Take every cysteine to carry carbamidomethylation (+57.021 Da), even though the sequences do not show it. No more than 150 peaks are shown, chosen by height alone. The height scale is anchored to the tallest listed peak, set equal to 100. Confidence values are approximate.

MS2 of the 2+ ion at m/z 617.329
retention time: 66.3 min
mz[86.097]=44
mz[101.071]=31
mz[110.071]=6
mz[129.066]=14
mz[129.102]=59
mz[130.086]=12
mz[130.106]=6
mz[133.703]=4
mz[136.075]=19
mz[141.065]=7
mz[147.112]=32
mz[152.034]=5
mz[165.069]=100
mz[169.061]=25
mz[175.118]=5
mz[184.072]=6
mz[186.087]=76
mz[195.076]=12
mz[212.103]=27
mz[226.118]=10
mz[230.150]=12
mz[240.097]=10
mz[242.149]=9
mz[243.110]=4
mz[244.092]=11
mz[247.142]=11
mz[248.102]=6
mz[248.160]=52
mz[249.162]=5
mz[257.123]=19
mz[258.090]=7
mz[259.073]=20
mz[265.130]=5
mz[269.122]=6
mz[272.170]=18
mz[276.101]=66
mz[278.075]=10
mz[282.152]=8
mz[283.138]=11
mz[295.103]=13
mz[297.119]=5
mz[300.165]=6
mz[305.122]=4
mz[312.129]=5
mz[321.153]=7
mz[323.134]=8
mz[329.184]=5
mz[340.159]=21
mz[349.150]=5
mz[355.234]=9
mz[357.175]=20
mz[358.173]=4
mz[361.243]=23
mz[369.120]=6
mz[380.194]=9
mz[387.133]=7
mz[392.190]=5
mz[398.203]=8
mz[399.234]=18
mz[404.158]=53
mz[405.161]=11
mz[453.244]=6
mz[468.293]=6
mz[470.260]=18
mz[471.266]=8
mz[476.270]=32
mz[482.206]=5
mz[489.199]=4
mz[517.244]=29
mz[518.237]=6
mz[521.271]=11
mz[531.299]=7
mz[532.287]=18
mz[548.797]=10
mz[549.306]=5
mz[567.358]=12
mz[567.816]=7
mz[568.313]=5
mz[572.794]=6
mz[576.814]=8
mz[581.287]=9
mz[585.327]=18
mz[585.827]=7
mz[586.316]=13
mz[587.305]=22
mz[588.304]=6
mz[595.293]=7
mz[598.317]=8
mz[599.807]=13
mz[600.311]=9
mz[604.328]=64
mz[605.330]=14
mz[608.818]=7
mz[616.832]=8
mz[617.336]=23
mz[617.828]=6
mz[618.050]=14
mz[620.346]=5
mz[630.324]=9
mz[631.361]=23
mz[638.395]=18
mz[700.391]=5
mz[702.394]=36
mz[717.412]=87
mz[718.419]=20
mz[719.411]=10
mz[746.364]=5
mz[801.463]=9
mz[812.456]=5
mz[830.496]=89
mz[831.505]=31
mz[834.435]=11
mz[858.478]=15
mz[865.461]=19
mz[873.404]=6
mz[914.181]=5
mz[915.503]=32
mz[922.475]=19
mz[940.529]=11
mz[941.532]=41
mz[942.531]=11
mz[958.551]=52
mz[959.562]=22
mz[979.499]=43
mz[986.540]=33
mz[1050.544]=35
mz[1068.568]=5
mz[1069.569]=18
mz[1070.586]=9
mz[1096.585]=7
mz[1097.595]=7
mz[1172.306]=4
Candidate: M(ox)QQLIQDITK (confidence 99%)
PTMs: oxidation on M1
Elemental formula: C52H92N14O18S
Explained intensity: 52%
Bonds covered: 8 of 9
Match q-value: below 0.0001
Residues whose order the peaks leave open: M1-Q2
Fragment assignments: L/I immonium at 86.10; Q immonium at 101.07; y1-H2O at 129.10; y1-NH3 at 130.09; y1-H2O iso1 at 130.11; y1 at 147.11; b2-CH4SO at 212.10; y2-H2O at 230.15; internal QL at 242.15; internal QD at 244.09; a2 at 248.10; y2 at 248.16; y2 iso1 at 249.16; internal QQ at 257.12; b2-H2O at 258.09; b2-NH3 at 259.07; b2 at 276.10; b3-CH4SO at 340.16; internal QLI at 355.23; internal IQD at 357.18; y3 at 361.24; b3-NH3 at 387.13; b3 at 404.16; b3 iso1 at 405.16; b4-CH4SO at 453.24; internal LIQD at 470.26; internal LIQD iso1 at 471.27; y4 at 476.27; b4 at 517.24; precursor-CH4SO²⁺ at 585.33; precursor-CH4SO²⁺ iso1 at 585.83; y5-H2O at 586.32; y5-NH3 at 587.31; y5-NH3 iso1 at 588.30; y5 at 604.33; y5 iso1 at 605.33; precursor-NH3²⁺ at 608.82; b5 at 630.32; y6-NH3 at 700.39; y6 at 717.41; y6 iso1 at 718.42; y7 at 830.50; y7 iso1 at 831.51; b7 at 873.40; y8-NH3 at 941.53; y8-NH3 iso1 at 942.53; y8 at 958.55; y8 iso1 at 959.56

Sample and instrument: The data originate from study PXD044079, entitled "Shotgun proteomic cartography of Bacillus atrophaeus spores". The sample is from Bacillus atrophaeus ATCC 9372. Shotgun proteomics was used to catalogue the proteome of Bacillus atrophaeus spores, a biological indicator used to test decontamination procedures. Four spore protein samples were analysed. Conditions of this sample: strain: ATCC 9372; material: spores; extract: SDS-PAGE single band, trypsin digest. Protease: trypsin. The data come from Q Exactive HF.